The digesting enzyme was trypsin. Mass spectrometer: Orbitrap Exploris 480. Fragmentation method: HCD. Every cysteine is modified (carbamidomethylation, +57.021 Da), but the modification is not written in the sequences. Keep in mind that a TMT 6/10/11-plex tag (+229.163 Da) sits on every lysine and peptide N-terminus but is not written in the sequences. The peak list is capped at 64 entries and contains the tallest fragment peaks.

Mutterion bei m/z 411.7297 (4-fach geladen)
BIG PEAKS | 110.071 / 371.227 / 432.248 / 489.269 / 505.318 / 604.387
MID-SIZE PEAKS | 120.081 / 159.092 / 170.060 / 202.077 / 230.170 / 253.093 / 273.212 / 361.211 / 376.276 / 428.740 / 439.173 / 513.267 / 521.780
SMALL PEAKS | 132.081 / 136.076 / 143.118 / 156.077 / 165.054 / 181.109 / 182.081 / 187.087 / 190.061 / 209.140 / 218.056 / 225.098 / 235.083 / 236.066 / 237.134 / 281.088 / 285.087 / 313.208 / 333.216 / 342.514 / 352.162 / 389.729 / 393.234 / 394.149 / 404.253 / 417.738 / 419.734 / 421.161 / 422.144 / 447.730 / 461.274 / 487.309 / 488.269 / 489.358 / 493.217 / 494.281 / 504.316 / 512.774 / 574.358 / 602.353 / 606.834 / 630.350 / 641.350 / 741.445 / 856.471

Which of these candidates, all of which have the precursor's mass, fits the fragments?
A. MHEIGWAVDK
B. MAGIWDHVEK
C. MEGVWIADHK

Answer: B, MAGIWDHVEK. b and y ions with a match: 2 for A, 13 for B and 2 for C.

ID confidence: 0.99
Peak labels:
110.071 → immonium H
159.092 → immonium W
209.140 → internal-HV-CO
225.098 → internal-DH-CO
230.170 → cleaved tag
237.134 → internal-HV
253.093 → internal-DH
333.216 → a1
352.162 → internal-DHV
361.211 → b1
371.227 → y4 2+
376.276 → y1
404.253 → a2
419.734 → y5-H2O 2+
428.740 → y5 2+
432.248 → b2
439.173 → internal-WDH
461.274 → a3
487.309 → y2-H2O
489.269 → b3
505.318 → y2
512.774 → y6-H2O 2+
513.267 → y6-NH3 2+
521.780 → y6 2+
574.358 → a4
602.353 → b4
604.387 → y3
606.834 → y8 2+
741.445 → y4
856.471 → y5